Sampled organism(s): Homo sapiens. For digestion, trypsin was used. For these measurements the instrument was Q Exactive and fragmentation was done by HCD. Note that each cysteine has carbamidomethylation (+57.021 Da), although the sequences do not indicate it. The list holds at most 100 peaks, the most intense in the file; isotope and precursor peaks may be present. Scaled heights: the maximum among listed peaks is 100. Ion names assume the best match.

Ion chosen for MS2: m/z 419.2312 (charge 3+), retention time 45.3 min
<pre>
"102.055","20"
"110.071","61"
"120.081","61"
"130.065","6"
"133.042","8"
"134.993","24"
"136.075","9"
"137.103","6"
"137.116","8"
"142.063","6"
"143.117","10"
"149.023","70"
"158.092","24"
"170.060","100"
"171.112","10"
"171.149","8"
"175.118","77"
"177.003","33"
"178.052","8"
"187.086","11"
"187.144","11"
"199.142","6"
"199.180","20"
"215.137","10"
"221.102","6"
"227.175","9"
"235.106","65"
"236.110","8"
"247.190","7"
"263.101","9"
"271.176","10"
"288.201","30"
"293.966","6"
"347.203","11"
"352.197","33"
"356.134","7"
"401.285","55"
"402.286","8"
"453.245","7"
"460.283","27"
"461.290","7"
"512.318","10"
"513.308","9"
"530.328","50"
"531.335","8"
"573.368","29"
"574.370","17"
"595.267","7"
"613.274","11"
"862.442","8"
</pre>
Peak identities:
175.118 y1 +R
288.201 y2 +L
401.285 y3 +L
530.328 y4 +E
215.137 b2 +TL
352.197 b3 +H
453.245 b4 +T
613.274 b5 +C
158.092 y1-NH3
271.176 y2-NH3
512.318 y4-H2O
595.267 b5-H2O
187.144 a2
199.180 LL-CO internal
227.175 LL internal
102.055 immonium E
110.071 immonium H
133.042 immonium C(cam)
402.286 y3 13C
531.335 y4 13C
Putative peptide: TLHTCLELLR
Match confidence: 99%
Elemental formula: C54H94N16O16S
Calculated mass: 1254.6754 Da
Share of listed intensity explained: 44%
Bond coverage: 8 of 9
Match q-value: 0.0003
From protein: Double-strand break repair protein MRE11 (MRE11, P49959)
Protein positions: 71-80
Measured neutral mass: 1254.672 Da
Order not shown by the fragments: T1-L2